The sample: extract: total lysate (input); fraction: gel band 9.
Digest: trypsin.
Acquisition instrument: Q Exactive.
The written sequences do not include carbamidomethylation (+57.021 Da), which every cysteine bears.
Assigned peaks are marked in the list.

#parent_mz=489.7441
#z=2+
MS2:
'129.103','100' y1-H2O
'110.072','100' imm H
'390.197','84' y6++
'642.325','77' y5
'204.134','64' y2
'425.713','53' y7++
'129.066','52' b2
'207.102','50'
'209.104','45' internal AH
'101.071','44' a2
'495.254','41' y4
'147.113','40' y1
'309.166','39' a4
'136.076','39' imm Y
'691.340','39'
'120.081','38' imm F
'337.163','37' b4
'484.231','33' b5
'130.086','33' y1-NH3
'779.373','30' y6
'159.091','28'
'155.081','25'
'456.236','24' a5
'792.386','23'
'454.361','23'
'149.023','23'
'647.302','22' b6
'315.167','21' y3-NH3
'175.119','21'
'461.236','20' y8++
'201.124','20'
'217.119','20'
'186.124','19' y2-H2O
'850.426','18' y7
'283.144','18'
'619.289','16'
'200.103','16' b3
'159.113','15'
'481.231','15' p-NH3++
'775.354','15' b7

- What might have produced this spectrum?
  {"GAAHFYQGK": 0.99}